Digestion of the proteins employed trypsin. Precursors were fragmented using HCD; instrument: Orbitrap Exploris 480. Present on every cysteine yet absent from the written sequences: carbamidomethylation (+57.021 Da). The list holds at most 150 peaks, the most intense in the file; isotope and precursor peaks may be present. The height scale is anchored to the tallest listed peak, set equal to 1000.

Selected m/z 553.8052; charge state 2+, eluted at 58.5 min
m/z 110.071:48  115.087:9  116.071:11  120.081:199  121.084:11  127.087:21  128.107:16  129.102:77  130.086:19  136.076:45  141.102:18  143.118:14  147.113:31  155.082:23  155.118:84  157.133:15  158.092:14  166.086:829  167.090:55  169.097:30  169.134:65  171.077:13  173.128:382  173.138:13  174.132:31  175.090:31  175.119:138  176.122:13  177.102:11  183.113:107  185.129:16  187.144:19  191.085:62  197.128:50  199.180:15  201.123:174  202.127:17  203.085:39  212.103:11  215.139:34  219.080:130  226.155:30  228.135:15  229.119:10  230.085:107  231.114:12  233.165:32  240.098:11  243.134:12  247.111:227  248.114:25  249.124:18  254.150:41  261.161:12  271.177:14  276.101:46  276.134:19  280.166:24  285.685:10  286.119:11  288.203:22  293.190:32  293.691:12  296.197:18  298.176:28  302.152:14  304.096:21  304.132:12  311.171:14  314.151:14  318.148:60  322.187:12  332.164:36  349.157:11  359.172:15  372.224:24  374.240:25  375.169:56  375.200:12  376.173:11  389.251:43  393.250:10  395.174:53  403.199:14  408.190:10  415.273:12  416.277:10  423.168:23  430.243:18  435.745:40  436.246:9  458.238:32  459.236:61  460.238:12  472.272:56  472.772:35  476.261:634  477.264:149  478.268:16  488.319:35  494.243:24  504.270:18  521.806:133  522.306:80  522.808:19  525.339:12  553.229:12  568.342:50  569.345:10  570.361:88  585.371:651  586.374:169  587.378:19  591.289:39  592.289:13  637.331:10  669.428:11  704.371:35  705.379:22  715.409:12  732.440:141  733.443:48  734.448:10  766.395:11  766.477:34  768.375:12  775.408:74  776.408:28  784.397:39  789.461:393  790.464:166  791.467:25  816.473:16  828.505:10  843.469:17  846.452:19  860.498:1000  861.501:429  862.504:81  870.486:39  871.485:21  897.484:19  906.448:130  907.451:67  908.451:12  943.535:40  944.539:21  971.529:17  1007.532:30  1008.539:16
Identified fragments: 175.119: y1 | 288.203: y2 | 389.251: y3 | 488.319: y4 | 585.371: y5 | 293.190: y5²⁺ | 732.440: y6 | 789.461: y7 | 860.498: y8 | 1007.532: y9 | 504.270: y9²⁺ | 247.111: b2 | 318.148: b3 | 375.169: b4 | 158.092: y1-NH3 | 271.177: y2-NH3 | 372.224: y3-NH3 | 568.342: y5-NH3 | 715.409: y6-NH3 | 843.469: y8-NH3 | 943.535: y9-CH4SO | 472.272: y9-CH4SO²⁺ | 183.113: b2-CH4SO | 254.150: b3-CH4SO | 311.171: b4-CH4SO | 458.238: b5-CH4SO | 521.806: prec-CH4SO²⁺ | 169.134: internal PV-CO | 173.128: internal VT-CO | 187.144: internal TI-CO | 191.085: internal M[Oxidation]A-CO | 197.128: internal PV | 201.123: internal VT | 215.139: internal TI | 219.080: internal M[Oxidation]A | 276.101: internal M[Oxidation]AG | 276.134: internal AGF | 280.166: internal PVT-H2O | 298.176: internal PVT | 302.152: internal GFP | 423.168: internal M[Oxidation]AGF | 120.081: imm F | 121.084: imm F M+1 | 174.132: internal VT-CO M+1 | 176.122: y1 M+1 | 202.127: internal VT M+1 | 248.114: b2 M+1 | 293.691: y5²⁺ M+1 | 376.173: b4 M+1 | 472.772: y9-CH4SO²⁺ M+1 | 522.306: prec-CH4SO²⁺ M+1 | 522.808: prec-CH4SO²⁺ M+2 | 569.345: y5-NH3 M+1 | 586.374: y5 M+1 | 587.378: y5 M+2 | 733.443: y6 M+1 | 734.448: y6 M+2 | 790.464: y7 M+1 | 791.467: y7 M+2 | 861.501: y8 M+1 | 862.504: y8 M+2 | 944.539: y9-CH4SO M+1 | 1008.539: y9 M+1
Best hit: VM[Oxidation]AGFPVTIR
Posterior probability: 99%
Molecular formula: C50H83N13O13S
Calculated mass: 1105.5954 Da
Mass error: +0.4 ppm
Share of listed intensity explained: 61%
Bonds covered: 9 of 9
Observed mass: 1105.596 Da
Residues whose order the peaks leave open: none